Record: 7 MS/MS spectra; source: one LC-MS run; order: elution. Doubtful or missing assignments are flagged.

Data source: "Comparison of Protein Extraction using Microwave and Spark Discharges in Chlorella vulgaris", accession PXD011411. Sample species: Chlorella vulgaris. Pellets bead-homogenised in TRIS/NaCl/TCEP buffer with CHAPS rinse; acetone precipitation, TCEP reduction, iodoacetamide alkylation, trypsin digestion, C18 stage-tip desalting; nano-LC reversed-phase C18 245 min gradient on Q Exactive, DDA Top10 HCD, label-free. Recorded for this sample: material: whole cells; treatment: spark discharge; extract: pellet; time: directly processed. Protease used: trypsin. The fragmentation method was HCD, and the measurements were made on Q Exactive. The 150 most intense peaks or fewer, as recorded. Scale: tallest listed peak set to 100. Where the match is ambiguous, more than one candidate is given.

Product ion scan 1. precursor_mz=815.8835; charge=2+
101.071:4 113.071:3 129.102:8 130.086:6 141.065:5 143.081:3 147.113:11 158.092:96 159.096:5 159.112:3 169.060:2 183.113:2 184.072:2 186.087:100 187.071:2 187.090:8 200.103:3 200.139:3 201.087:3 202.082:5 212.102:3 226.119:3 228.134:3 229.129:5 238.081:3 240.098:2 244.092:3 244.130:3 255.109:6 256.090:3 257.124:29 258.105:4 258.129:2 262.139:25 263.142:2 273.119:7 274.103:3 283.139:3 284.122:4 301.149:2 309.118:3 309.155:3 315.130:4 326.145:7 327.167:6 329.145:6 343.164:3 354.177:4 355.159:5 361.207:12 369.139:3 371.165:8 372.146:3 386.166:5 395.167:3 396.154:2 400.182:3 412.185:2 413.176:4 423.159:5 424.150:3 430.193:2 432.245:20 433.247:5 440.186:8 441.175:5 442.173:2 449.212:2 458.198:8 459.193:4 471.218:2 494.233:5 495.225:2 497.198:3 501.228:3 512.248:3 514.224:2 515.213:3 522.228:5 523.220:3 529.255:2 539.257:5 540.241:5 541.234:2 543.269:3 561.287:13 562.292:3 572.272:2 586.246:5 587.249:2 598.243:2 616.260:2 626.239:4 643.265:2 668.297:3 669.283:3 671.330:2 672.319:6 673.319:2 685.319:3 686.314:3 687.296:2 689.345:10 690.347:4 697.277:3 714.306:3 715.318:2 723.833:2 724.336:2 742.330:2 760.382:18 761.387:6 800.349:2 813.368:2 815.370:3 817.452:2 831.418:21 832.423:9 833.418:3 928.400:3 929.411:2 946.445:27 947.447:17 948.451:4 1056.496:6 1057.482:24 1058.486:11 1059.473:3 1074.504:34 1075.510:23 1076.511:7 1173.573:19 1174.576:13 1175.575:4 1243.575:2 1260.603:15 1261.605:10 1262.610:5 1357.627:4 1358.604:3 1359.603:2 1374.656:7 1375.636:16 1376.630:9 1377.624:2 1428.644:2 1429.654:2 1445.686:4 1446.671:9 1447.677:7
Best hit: [+57.0215]-GAANSVQDAAQEAVDK 70% / none of these 30%
Measured neutral mass: 1629.752 Da
Peak labels: 147.113 = y1; 262.139 = y2; 361.207 = y3; 432.245 = y4; 561.287 = y5; 689.345 = y6; 760.382 = y7; 831.418 = y8; 946.445 = y9; 1074.504 = y10; 1173.573 = y11; 1260.603 = y12; 1374.656 = y13; 1445.686 = y14; 186.087 = b2; 257.124 = b3; 371.165 = b4; 458.198 = b5; 685.319 = b7; 800.349 = b8; 129.102 = y1-H2O; 130.086 = y1-NH3; 244.130 = y2-H2O; 671.330 = y6-H2O; 672.319 = y6-NH3; 1056.496 = y10-H2O; 1057.482 = y10-NH3; 1243.575 = y12-NH3; 1357.627 = y13-NH3; 440.186 = b5-H2O; 441.175 = b5-NH3; 539.257 = b6-H2O; 540.241 = b6-NH3; 668.297 = b7-NH3; 158.092 = a2; 229.129 = a3; 143.081 = int AA; 184.072 = int NS-H2O; 187.071 = int DA; 200.103 = int AQ; 200.139 = int VQ-CO; 201.087 = int EA; 202.082 = int NS; 228.134 = int VQ; 244.092 = int QD; 255.109 = int ANS-H2O; 273.119 = int ANS; 283.139 = int NSV-H2O; 301.149 = int NSV; 315.130 = int QDA; 329.145 = int AQE; 386.166 = int QDAA; 400.182 = int AAQE; 430.193 = int SVQD; 101.071 = imm Q; 159.096 = a2+i; 187.090 = b2+i; 258.129 = b3+i; 263.142 = y2+i; 433.247 = y4+i; 562.292 = y5+i; 673.319 = y6-NH3+i; 690.347 = y6+i; 761.387 = y7+i; 832.423 = y8+i; 947.447 = y9+i; 948.451 = y9+2i; 1058.486 = y10-NH3+i; 1075.510 = y10+i; 1076.511 = y10+2i; 1174.576 = y11+i; 1175.575 = y11+2i; 1261.605 = y12+i; 1262.610 = y12+2i

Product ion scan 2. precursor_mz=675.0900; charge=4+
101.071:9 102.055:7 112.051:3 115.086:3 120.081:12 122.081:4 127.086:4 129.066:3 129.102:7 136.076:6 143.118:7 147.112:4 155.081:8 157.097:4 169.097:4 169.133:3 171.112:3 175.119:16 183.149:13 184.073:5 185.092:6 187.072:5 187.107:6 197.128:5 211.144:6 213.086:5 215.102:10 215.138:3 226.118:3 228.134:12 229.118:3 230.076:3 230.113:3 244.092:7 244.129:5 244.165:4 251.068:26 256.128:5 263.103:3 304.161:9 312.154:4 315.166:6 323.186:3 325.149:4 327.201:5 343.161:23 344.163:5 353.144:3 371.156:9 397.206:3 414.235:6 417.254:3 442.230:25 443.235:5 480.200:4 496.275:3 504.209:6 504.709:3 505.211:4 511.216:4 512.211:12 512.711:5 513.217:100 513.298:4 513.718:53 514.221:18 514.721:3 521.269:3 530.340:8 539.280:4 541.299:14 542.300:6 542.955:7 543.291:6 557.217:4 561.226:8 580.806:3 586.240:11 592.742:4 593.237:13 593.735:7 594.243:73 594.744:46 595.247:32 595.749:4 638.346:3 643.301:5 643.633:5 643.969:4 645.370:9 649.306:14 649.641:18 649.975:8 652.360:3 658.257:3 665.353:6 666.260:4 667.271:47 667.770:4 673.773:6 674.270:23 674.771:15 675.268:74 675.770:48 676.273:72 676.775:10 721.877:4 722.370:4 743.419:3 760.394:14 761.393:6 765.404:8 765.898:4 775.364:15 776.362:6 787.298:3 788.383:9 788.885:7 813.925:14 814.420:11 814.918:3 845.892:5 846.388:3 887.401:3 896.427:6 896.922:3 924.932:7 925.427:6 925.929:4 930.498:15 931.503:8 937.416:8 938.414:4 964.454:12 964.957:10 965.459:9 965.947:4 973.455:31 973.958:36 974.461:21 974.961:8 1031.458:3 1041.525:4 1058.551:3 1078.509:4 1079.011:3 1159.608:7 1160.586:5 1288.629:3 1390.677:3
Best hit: VDAGVVPLPGTDGETETQGIDDLNKR at M+1 99%
Mods: none; Measured neutral mass: 2696.331 Da (M+1 peak); Order taken from the database: V1-D2, A3-G4, G13-E16, G19-I20, N24-K25
Peak labels: 175.119 = y1; 417.254 = y3; 530.340 = y4; 645.370 = y5; 323.186 = y5(2+); 760.394 = y6; 930.498 = y8; 1058.551 = y9; 1159.608 = y10; 788.383 = y14(2+); 845.892 = y15(2+); 896.427 = y16(2+); 924.932 = y17(2+); 973.455 = y18(2+); 649.306 = y18(3+); 215.102 = b2; 343.161 = b4; 442.230 = b5; 541.299 = b6; 638.346 = b7; 1041.525 = y9-NH3; 521.269 = y9-NH3(2+); 964.454 = y18-H2O(2+); 325.149 = b4-H2O; 1160.586 = b13-H2O; 1390.677 = b15-H2O; 187.107 = a2; 315.166 = a4; 414.235 = a5; 228.134 = int AGV; 244.092 = int DAG; 256.128 = int PGT; 327.201 = int AGVV; 371.156 = int PGTD; 557.217 = int PGTDGE; 101.071 = imm Q; 102.055 = imm E; 344.163 = b4+i; 443.235 = b5+i; 542.300 = b6+i; 649.641 = y18(3+)+i; 649.975 = y18(3+)+2i; 761.393 = y6+i; 788.885 = y14(2+)+i; 846.388 = y15(2+)+i; 896.922 = y16(2+)+i; 925.427 = y17(2+)+i; 925.929 = y17(2+)+2i; 931.503 = y8+i; 964.957 = y18-H2O(2+)+i; 965.459 = y18-H2O(2+)+2i; 973.958 = y18(2+)+i; 974.461 = y18(2+)+2i; 974.961 = y18(2+)+3i

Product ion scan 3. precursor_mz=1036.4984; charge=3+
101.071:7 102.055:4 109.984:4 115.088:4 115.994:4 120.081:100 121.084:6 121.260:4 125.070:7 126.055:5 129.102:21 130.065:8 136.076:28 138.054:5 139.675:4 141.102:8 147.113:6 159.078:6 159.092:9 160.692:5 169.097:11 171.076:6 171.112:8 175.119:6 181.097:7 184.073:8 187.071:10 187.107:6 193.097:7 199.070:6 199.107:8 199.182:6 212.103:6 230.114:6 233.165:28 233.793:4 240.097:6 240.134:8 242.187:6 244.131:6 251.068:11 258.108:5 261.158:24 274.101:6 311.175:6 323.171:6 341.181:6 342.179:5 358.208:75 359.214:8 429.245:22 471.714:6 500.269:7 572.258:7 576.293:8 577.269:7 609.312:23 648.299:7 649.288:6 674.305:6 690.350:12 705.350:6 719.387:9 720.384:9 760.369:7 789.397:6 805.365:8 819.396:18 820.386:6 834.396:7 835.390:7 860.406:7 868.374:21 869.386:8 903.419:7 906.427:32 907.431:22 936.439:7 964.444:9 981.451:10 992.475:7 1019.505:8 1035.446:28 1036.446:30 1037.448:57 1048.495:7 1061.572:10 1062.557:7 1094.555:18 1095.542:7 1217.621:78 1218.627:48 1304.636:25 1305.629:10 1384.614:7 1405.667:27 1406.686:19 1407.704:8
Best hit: unidentified
Measured neutral mass: 3106.473 Da

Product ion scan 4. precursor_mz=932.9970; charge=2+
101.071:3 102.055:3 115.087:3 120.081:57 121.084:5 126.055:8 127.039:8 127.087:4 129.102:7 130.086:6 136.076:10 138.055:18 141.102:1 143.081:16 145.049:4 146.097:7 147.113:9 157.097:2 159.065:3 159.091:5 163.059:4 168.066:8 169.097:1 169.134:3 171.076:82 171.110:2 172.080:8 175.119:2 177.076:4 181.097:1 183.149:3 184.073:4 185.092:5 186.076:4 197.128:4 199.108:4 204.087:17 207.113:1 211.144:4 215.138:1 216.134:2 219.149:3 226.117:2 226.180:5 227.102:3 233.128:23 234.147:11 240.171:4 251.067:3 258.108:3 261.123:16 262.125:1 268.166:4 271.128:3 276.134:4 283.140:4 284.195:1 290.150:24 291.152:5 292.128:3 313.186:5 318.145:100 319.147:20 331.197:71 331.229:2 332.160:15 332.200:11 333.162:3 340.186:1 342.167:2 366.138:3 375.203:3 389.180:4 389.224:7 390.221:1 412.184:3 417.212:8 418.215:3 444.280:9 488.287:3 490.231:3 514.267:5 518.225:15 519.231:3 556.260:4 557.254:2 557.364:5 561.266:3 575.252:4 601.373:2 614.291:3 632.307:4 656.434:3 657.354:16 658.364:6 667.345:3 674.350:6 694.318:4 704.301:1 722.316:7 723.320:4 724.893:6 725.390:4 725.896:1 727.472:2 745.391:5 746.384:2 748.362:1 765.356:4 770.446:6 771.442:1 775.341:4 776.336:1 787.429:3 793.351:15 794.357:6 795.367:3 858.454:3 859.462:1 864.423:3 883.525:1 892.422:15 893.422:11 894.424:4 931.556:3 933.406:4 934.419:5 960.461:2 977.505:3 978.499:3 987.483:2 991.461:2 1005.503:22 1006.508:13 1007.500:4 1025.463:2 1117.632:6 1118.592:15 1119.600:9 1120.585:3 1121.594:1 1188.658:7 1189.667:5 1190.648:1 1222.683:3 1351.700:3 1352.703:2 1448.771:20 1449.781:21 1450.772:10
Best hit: [+26.0157]-SGFVPYAGEGFAVLIPSK 90%
Mods: an acetaldehyde adduct on the N-terminus; Measured neutral mass: 1863.979 Da; Order taken from the database: S1-G2, G8-G10
Peak labels: 147.113 = y1; 234.147 = y2; 331.197 = y3; 444.280 = y4; 557.364 = y5; 656.434 = y6; 727.472 = y7; 1117.632 = y11; 1188.658 = y12; 1448.771 = y14; 724.893 = y14(2+); 171.076 = b2; 318.145 = b3; 417.212 = b4; 514.267 = b5; 748.362 = b7; 991.461 = b10; 129.102 = y1-H2O; 130.086 = y1-NH3; 216.134 = y2-H2O; 313.186 = y3-H2O; 143.081 = a2; 290.150 = a3; 157.097 = int PS-CO; 169.134 = int VP-CO; 183.149 = int IP-CO; 185.092 = int PS; 197.128 = int VP; 211.144 = int IP; 233.128 = int PY-CO; 258.108 = int AGE; 261.123 = int PY; 276.134 = int GFA; 284.195 = int AVL; 292.128 = int YAG; 332.160 = int PYA; 375.203 = int GFAV; 389.180 = int PYAG; 518.225 = int PYAGE; 102.055 = imm E; 120.081 = imm F; 136.076 = imm Y; 121.084 = imm F+i; 172.080 = b2+i; 262.125 = int PY+i; 291.152 = a3+i; 319.147 = b3+i; 332.200 = y3+i; 333.162 = int PYA+i; 418.215 = b4+i; 519.231 = int PYAGE+i; 725.390 = y14(2+)+i; 725.896 = y14(2+)+2i; 1189.667 = y12+i; 1449.781 = y14+i

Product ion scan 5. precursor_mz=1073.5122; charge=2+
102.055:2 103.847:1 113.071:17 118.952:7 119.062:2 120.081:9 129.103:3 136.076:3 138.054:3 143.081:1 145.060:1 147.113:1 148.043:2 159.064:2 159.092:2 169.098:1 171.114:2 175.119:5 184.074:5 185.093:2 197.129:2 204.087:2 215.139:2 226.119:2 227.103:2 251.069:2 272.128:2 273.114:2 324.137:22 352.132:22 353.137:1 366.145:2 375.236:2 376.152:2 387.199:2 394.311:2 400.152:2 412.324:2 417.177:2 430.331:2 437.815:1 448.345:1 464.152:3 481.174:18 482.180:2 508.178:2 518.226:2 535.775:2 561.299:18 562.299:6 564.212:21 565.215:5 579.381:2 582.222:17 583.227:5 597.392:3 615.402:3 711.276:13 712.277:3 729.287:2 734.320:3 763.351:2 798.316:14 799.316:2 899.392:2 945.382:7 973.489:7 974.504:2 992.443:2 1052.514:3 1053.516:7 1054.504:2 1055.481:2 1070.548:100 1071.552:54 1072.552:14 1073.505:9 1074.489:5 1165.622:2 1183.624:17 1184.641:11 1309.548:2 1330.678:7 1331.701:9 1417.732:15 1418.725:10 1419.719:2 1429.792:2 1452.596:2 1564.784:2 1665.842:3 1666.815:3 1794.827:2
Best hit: [+57.0215]-M[+15.9949]FETFSFLPPLSDGEISR 70% / none of these 30%
Measured neutral mass: 2145.010 Da
Peak labels: 175.119 = y1; 375.236 = y3; 561.299 = y5; 763.351 = y7; 973.489 = y9; 1070.548 = y10; 535.775 = y10(2+); 1183.624 = y11; 1330.678 = y12; 1417.732 = y13; 1564.784 = y14; 1665.842 = y15; 352.132 = b2; 481.174 = b3; 582.222 = b4; 729.287 = b5; 1053.516 = y10-NH3; 1165.622 = y11-H2O; 417.177 = b3-CH4SO; 518.226 = b4-CH4SO; 564.212 = b4-H2O; 711.276 = b5-H2O; 798.316 = b6-H2O; 899.392 = b7-CH4SO; 945.382 = b7-H2O; 324.137 = a2; 1073.505 = parent(2+); 102.055 = imm E; 120.081 = imm F; 353.137 = b2+i; 482.180 = b3+i; 562.299 = y5+i; 565.215 = b4-H2O+i; 583.227 = b4+i; 712.277 = b5-H2O+i; 799.316 = b6-H2O+i; 1071.552 = y10+i; 1072.552 = y10+2i; 1418.725 = y13+i; 1419.719 = y13+2i

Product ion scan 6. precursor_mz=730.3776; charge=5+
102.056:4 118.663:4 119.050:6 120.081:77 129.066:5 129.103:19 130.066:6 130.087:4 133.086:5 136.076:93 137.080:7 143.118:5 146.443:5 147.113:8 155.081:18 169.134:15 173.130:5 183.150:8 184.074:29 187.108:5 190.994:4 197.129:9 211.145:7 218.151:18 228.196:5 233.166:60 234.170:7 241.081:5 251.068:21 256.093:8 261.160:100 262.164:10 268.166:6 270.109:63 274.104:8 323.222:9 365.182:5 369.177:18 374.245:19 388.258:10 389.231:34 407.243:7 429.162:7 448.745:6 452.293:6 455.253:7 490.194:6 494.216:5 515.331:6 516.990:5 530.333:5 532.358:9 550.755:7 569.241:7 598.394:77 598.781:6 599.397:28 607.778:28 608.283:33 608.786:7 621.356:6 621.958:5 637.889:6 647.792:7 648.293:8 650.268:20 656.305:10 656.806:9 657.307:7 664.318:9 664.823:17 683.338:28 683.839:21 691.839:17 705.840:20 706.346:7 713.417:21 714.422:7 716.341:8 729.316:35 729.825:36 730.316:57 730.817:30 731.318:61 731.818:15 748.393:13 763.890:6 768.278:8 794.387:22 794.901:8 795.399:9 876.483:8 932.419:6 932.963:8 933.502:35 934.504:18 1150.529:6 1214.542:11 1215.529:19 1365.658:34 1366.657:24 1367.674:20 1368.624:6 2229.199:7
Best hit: LFLPGGLM[+15.9949]DRDEINPVLNGTLPGDYGYDPLGLAK at M+1 60% / LFLPGGLM[+15.9949]DRDEINPVLN[+0.9840]GTLPGDYGYDPLGLAK 15% / LFLP[+15.9949]GGLMDRDEINPVLNGTLPGDYGYDPLGLAK at M+1 15%
Measured neutral mass: 3646.852 Da (M+1 peak)
Peak labels, assuming the first: 147.113 = y1; 218.151 = y2; 388.258 = y4; 598.394 = y6; 713.417 = y7; 876.483 = y8; 933.502 = y9; 1365.658 = y13; 683.338 = y13(2+); 261.160 = b2; 374.245 = b3; 794.387 = b14(2+); 129.103 = y1-H2O; 130.087 = y1-NH3; 233.166 = a2; 155.081 = int PG; 169.134 = int PV-CO; 183.150 = int LP-CO; 197.129 = int PV; 211.145 = int LP; 268.166 = int LPG; 270.109 = int PGD; 490.194 = int PGDYG; 102.056 = imm E; 120.081 = imm F; 136.076 = imm Y; 137.080 = imm Y+i; 234.170 = a2+i; 262.164 = b2+i; 599.397 = y6+i; 683.839 = y13(2+)+i; 714.422 = y7+i; 934.504 = y9+i; 1366.657 = y13+i

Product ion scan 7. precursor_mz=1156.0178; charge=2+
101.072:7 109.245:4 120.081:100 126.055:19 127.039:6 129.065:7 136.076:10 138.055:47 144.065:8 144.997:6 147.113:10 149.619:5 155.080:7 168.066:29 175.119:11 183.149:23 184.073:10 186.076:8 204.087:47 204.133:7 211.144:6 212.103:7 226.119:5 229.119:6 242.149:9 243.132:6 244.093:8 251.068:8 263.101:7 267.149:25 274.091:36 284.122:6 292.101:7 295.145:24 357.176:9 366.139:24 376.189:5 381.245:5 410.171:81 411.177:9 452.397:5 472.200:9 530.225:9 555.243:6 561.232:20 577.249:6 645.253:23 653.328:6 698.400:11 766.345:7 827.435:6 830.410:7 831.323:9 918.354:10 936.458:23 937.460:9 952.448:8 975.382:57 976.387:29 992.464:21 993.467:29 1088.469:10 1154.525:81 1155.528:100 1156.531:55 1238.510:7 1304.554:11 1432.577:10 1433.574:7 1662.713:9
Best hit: FFDLQDLENTIGSWDM[+31.9898]YGK 90%
Mods: dioxidation on M16; Measured neutral mass: 2310.021 Da; Order taken from the database: L4-D6, E8-T10, M16-Y17
Peak labels: 147.113 = y1; 204.133 = y2; 530.225 = y4; 645.253 = y5; 831.323 = y6; 918.354 = y7; 975.382 = y8; 1088.469 = y9; 1432.577 = y12; 295.145 = b2; 410.171 = b3; 766.345 = b6; 267.149 = a2; 229.119 = int DL; 242.149 = int LQ; 243.132 = int LE; 244.093 = int QD; 263.101 = int FD; 357.176 = int DLQ; 472.200 = int DLQD; 101.072 = imm Q; 120.081 = imm F; 136.076 = imm Y; 411.177 = b3+i; 976.387 = y8+i; 1433.574 = y12+i